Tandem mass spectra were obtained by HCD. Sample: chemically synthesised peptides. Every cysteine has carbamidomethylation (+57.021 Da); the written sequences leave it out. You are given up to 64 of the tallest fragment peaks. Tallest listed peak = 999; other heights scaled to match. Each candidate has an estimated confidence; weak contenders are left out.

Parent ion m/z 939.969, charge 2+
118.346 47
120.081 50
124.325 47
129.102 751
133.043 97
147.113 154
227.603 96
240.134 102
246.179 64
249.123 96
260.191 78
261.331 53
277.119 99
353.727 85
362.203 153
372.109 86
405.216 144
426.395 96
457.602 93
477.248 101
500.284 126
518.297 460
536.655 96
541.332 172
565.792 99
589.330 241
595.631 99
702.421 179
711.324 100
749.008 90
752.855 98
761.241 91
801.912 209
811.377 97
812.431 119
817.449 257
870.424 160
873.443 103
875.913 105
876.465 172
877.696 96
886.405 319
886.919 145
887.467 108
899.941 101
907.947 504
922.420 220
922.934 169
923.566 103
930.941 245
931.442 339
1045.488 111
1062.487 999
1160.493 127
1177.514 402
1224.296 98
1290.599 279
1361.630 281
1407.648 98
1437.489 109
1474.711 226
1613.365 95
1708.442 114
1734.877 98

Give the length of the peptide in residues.
16 residues.

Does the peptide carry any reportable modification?
No.

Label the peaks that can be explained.
147.113 is y1 +K; 362.203 is y3 +NT; 1062.487 is y9; 1177.514 is y10 +D; 1290.599 is y11 +I; 1361.630 is y12 +A; 1474.711 is y13 +L; 801.912 is y14²⁺ +K; 277.119 is b2 +FE; 405.216 is b3 +K; 518.297 is b4 +L; 589.330 is b5 +A; 702.421 is b6 +I; 817.449 is b7 +D; 129.102 is y1-H2O; 1160.493 is y10-NH3; 500.284 is b4-H2O; 249.123 is a2; 931.442 is precursor-NH3²⁺; 120.081 is Imm-F; 133.043 is Imm-C(cam)

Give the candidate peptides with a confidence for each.
FEKLAIDPNTCEVNTK
How sure: firm

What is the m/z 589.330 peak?
m/z 589.330 is identified as b5, representing the first 5 residues (FEKLA), charge 1+.

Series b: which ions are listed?
b2, b3, b4, b5, b6 and b7.

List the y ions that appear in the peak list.
y1, y3, y9, y10, y11, y12, y13 and y14.

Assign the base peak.
The ion y9 accounts for m/z 1062.487: the last 9 residues (PNTCEVNTK), charge 1+.